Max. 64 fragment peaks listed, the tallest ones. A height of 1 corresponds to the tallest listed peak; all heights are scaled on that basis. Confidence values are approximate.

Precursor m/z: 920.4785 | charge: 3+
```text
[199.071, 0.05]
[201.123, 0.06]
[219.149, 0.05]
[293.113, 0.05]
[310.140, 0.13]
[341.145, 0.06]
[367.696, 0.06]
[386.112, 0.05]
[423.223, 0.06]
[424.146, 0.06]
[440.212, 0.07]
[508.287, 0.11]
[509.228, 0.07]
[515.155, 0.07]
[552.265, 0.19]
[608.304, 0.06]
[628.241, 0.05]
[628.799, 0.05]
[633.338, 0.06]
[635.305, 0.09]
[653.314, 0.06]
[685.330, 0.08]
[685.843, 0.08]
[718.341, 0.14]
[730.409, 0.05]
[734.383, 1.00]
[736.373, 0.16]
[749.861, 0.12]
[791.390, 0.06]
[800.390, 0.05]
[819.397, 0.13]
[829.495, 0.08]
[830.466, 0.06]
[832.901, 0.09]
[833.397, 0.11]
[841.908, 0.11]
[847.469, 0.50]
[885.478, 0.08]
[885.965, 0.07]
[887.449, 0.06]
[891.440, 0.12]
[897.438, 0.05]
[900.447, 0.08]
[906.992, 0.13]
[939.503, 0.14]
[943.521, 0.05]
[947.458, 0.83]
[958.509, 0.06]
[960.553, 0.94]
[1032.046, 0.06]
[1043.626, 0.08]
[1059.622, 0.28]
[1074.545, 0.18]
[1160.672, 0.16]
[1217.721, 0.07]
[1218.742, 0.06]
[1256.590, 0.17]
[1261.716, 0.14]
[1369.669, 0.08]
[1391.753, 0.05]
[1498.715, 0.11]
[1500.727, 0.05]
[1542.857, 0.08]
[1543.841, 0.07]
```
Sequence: YEALRGEQPPDLETTVILPESVFR (confidence 99%)
Formula: C124H195N31O40 | Theoretical neutral mass: 2758.4178 Da | Precursor error: -1.5 ppm | Explained intensity: 69% | Bond coverage: 13 of 23 | Protein match: Cadherin EGF LAG seven-pass G-type receptor 2 (CELSR2, Q9HCU4) | Residues: 2187-2210 | Species: Homo sapiens | Observed mass: 2758.414 Da | Order not fixed by the main ion series: Y1-E2, A3-R5, G6-E7, P9-D11, P19-E20, S21-R24
Marked peaks:
- int TV, 201.123
- b_2, 293.113
- int PPD, 310.140
- y_6++, 367.696
- int PPDL, 423.223
- y_4, 508.287
- int PPDLE, 552.265
- b_11++, 628.799
- b_5, 633.338
- int PPDLET, 653.314
- y_6, 734.383
- b_13++, 749.861
- b_14-H2O++, 791.390
- b_14++, 800.390
- b_7, 819.397
- b_15-H2O++, 841.908
- y_7, 847.469
- b_16-H2O++, 891.440
- b_16++, 900.447
- y_16++, 906.992
- y_8-NH3, 943.521
- b_8, 947.458
- y_8, 960.553
- y_9, 1059.622
- y_10, 1160.672
- b_11, 1256.590
- y_11, 1261.716
- b_12, 1369.669
- b_13, 1498.715

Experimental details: The sample was prepared from Homo sapiens. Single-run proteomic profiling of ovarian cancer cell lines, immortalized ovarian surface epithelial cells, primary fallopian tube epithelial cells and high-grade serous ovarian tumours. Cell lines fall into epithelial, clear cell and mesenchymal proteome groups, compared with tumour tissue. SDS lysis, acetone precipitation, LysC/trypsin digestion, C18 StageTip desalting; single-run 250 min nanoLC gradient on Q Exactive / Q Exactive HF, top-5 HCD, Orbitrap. Experimental condition: material: high-grade serous ovarian tumour tissue; clinical group: high-grade serous ovarian cancer. The proteins underwent trypsin digestion. Fragmentation was done with HCD.